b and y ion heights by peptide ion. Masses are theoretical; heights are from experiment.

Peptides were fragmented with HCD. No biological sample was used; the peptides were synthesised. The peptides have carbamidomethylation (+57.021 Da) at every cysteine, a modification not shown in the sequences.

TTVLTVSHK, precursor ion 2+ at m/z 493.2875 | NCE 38
147.11[209] (y1)
203.10[627] (b2)
284.17[901] (y2)
302.17[83] (b3)
342.71[45] (y6^2+)
371.20[763] (y3)
415.26[17] (b4)
470.27[353] (y4)
571.32[897] (y5)
684.40[1000] (y6)
783.47[500] (y7)
884.52[50] (y8)

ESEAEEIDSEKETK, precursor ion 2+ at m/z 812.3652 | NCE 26
147.11[151] (y1)
217.08[103] (b2)
248.16[488] (y2)
346.12[241] (b3)
377.20[172] (y3)
417.16[199] (b4)
505.30[268] (y4)
539.77[40] (y9^2+)
546.20[209] (b5)
604.29[95] (y10^2+)
634.34[91] (y5)
639.81[424] (y11^2+)
675.25[297] (b6)
704.33[518] (y12^2+)
721.37[510] (y6)
747.84[369] (y13^2+)
788.33[180] (b7)
836.40[1000] (y7)
903.36[145] (b8)
949.48[721] (y8)
1078.53[782] (y9)
1119.43[40] (b10)
1207.57[540] (y10)
1247.53[32] (b11)
1278.61[314] (y11)
1376.57[203] (b12)
1407.65[51] (y12)
1477.62[56] (b13)

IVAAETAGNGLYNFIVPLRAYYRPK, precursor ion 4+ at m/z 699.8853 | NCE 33
147.11[105] (y1)
213.16[673] (b2)
244.17[93] (y2)
284.20[142] (b3)
484.28[56] (b5)
582.34[369] (y9^2+)
585.32[41] (b6)
631.87[413] (y10^2+)
656.36[53] (b7)
657.37[42] (y16^3+)
688.41[736] (y11^2+)
713.38[57] (b8)
726.39[42] (y5)
761.95[485] (y12^2+)
797.43[41] (y6)
818.97[764] (y13^2+)
827.43[87] (b9)
884.45[264] (b10)
900.50[1000] (y14^2+)
957.04[110] (y15^2+)
985.55[165] (y16^2+)
997.53[98] (b11)
1042.58[58] (y17^2+)
1071.09[166] (y18^2+)
1106.60[81] (y19^2+)

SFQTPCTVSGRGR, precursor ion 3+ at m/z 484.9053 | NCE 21
175.12[2] (y1)
235.11[169] (b2)
266.65[6] (y5^2+)
316.19[3] (y6^2+)
363.17[54] (b3)
366.71[7] (y7^2+)
446.72[8] (y8^2+)
464.21[48] (b4)
495.25[429] (y9^2+)
532.30[2] (y5)
545.77[515] (y10^2+)
609.80[1000] (y11^2+)
683.34[8] (y12^2+)

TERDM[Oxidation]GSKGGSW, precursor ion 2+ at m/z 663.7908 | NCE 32
205.10[1000] (y1)
231.10[255] (b2)
292.13[902] (y2)
387.20[285] (b3)
406.17[229] (y4)
502.23[561] (b4)
518.23[572] (b10^2+)
534.27[423] (y5)
548.75[371] (y10^2+)
561.75[793] (b11^2+)
649.26[293] (b5)
678.32[292] (y7)
793.31[512] (b7)
921.41[641] (b8)
978.43[274] (b9)

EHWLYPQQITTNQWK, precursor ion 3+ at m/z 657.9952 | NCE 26
147.11[44] (y1)
267.11[142] (b2)
333.19[76] (y2)
338.67[12] (y5^2+)
365.17[9] (b5^2+)
389.20[48] (y6^2+)
413.70[64] (b6^2+)
445.74[29] (y7^2+)
453.19[179] (b3)
461.25[36] (y3)
477.73[123] (b7^2+)
509.77[12] (y8^2+)
541.76[182] (b8^2+)
566.27[340] (b4)
573.80[13] (y9^2+)
575.29[116] (y4)
598.30[39] (b9^2+)
622.33[291] (y10^2+)
676.34[235] (y5)
703.86[61] (y11^2+)
729.34[903] (b5)
777.39[1000] (y6)
820.40[16] (b13^2+)
826.39[72] (b6)
890.47[520] (y7)
913.44[9] (b14^2+)
954.45[143] (b7)
1018.53[264] (y8)
1082.51[195] (b8)
1146.59[21] (y9)
1195.59[22] (b9)
1243.64[17] (y10)

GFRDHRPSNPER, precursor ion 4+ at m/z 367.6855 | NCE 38
175.12[896] (y1)
201.11[567] (y3^2+)
205.10[83] (b2)
205.10[83] (b5^3+)
257.13[83] (b6^3+)
289.48[87] (b7^3+)
304.16[1000] (y2)
307.15[52] (b5^2+)
361.20[200] (b3)
385.20[287] (b6^2+)
401.21[798] (y3)
428.23[33] (y7^2+)
433.72[36] (b7^2+)
476.23[871] (b4)
496.75[59] (y8^2+)
515.26[20] (y4)
534.26[114] (b9^2+)
602.29[23] (y5)
613.28[151] (b5)
699.34[43] (y6)

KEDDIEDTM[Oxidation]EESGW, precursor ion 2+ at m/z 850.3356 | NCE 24
205.10[983] (y1)
258.14[36] (b2)
262.12[1000] (y2)
349.15[599] (y3)
373.17[72] (b3)
473.70[6] (b8^2+)
478.19[141] (y4)
488.20[139] (b4)
547.22[34] (b9^2+)
601.28[497] (b5)
607.24[123] (y5)
611.74[155] (b10^2+)
676.26[175] (b11^2+)
719.78[177] (b12^2+)
730.33[553] (b6)
748.29[131] (b13^2+)
754.27[124] (y6)
845.35[351] (b7)
855.32[130] (y7)
946.40[200] (b8)
970.35[100] (y8)
1093.44[212] (b9)
1099.39[115] (y9)
1212.47[14] (y10)
1222.48[187] (b10)
1351.52[305] (b11)
1438.55[92] (b12)
1495.57[49] (b13)